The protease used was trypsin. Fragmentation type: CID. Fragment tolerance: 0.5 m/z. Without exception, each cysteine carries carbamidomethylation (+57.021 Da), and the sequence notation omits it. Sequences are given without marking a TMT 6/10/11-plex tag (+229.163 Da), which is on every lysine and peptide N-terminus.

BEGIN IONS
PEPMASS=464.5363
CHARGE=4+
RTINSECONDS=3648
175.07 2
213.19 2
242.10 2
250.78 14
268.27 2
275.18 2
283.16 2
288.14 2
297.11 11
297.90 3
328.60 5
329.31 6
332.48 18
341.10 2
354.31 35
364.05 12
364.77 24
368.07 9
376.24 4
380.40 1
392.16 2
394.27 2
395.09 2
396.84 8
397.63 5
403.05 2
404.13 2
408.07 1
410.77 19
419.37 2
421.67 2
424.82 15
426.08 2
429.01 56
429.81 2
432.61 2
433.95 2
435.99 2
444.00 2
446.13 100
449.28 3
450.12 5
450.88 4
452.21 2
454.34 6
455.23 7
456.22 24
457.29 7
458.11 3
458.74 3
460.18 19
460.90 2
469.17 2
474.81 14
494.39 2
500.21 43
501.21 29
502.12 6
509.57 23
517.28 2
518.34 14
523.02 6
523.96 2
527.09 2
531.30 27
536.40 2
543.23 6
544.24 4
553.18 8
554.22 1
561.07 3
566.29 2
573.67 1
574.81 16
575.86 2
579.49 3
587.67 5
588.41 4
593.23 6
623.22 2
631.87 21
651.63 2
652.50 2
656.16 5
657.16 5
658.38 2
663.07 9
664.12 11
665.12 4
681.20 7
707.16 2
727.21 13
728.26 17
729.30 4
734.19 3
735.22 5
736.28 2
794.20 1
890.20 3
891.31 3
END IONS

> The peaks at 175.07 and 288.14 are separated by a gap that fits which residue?
Here the gap is 113.07, a match for leucine or isoleucine (L/I) with its residue mass of 113.08.

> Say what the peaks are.
y1 +R at 175.07, y2 +L at 288.14, y4 +QH at 553.18, y7^2 +LLQ at 454.34, y8^2 +Q at 518.34, y9^2 +I at 574.81, y10^2 +N at 631.87, b2 +LL at 456.22, b3^2 +H at 297.11, b4^2 +N at 354.31, b5^2 +I at 410.77, b6^2 +Q at 474.81, b7^2 +L at 531.30, prec-H2O^4 at 460.18, b2+i at 457.29, y4+i at 554.22

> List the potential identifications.
LLHNIQLLQQHLR, 99%